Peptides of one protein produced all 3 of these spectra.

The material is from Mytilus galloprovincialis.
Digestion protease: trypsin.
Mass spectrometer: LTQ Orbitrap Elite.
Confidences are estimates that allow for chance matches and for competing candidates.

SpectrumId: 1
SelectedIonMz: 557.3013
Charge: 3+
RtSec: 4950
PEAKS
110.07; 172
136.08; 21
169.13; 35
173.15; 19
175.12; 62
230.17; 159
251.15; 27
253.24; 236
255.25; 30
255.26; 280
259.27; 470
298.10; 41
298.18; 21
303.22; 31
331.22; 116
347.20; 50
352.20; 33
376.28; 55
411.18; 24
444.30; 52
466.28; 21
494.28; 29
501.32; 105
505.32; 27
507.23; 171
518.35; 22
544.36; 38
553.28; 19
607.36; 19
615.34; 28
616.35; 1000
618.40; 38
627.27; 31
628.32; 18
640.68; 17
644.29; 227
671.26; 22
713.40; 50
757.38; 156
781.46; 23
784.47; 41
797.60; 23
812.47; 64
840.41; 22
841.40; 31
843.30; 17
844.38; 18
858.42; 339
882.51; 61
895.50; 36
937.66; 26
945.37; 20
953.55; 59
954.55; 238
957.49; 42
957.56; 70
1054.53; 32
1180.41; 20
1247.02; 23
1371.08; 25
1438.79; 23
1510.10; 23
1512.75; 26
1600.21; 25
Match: [TMT6plex]-TLGDPVTLHC[Carbamidomethyl]ATR [0.99]
Interpreted peaks: {"y1": 175.12, "y3": 347.20, "y4": 507.23, "y5": 644.29, "y6": 757.38, "y7": 858.42, "y8": 957.49, "y9": 1054.53, "b1": 331.22, "b2": 444.30, "b3": 501.32, "b4": 616.35, "b5": 713.40, "b6": 812.47, "y5-NH3": 627.27, "y7-H2O": 840.41, "y7-NH3": 841.40, "b7-H2O": 895.50, "a1": 303.22, "a6": 784.47, "internal-LH": 251.15, "internal-HC[Carbamidomethyl]": 298.10, "internal-PVT": 298.18, "internal-TLH": 352.20, "internal-LHC[Carbamidomethyl]": 411.18, "immonium H": 110.07, "tag ion": 230.17}

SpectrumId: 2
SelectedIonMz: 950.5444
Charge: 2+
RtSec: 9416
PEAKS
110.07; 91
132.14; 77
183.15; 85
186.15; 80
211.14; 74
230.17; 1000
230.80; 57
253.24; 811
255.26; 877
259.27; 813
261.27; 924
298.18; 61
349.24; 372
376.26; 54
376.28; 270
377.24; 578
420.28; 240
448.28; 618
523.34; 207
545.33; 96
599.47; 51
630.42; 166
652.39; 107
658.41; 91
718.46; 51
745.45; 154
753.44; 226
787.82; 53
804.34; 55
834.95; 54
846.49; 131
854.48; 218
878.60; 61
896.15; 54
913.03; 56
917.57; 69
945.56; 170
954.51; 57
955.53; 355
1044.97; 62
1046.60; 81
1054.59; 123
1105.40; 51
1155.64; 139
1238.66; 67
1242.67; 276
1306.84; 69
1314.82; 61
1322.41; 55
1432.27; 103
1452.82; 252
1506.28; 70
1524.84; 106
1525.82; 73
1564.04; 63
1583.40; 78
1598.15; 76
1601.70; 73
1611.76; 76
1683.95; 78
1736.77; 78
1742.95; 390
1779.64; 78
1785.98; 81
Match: [TMT6plex]-FAPISTVTTTEFK[TMT6plex] [0.99]
Interpreted peaks: {"y1": 376.28, "y2": 523.34, "y3": 652.39, "y4": 753.44, "y5": 854.48, "y6": 955.53, "y7": 1054.59, "y8": 1155.64, "y9": 1242.67, "y11": 1452.82, "b1": 377.24, "b2": 448.28, "b3": 545.33, "b4": 658.41, "b5": 745.45, "b6": 846.49, "b7": 945.56, "b8": 1046.60, "a1": 349.24, "a2": 420.28, "a4": 630.42, "a7": 917.57, "internal-PIS": 298.18, "tag ion": 230.17}

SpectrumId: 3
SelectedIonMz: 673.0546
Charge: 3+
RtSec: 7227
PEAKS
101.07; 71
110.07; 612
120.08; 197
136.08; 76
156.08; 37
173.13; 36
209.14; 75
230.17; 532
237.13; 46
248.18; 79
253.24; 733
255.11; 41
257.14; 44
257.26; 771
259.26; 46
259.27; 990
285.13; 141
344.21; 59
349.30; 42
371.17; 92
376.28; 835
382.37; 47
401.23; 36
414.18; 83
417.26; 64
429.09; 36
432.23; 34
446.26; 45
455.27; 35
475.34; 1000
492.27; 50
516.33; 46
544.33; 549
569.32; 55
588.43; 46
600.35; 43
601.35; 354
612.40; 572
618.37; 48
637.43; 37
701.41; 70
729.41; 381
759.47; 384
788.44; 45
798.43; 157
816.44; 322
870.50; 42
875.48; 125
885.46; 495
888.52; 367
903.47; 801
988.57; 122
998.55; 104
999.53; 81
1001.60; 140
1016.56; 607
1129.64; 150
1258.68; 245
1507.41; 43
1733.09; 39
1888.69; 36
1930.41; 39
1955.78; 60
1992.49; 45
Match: [TMT6plex]-NTVGQSSLIEFHVK[TMT6plex] [0.99]
Interpreted peaks: {"y1": 376.28, "y2": 475.34, "y3": 612.40, "y4": 759.47, "y5": 888.52, "y6": 1001.60, "b1": 344.21, "b3": 544.33, "b4": 601.35, "b5": 729.41, "b6": 816.44, "b7": 903.47, "b8": 1016.56, "b9": 1129.64, "b10": 1258.68, "y5-H2O": 870.50, "b6-H2O": 798.43, "b7-H2O": 885.46, "b8-H2O": 998.55, "b8-NH3": 999.53, "a2": 417.26, "a3": 516.33, "a5": 701.41, "a6": 788.44, "a7": 875.48, "a8": 988.57, "internal-HV-CO": 209.14, "internal-HV": 237.13, "internal-FH-CO": 257.14, "internal-FH": 285.13, "internal-EFH": 414.18, "immonium Q": 101.07, "immonium H": 110.07, "immonium F": 120.08, "tag ion": 230.17}

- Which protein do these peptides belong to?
  Hemicentin (MGAL_10B039176, A0A8B6HCL2).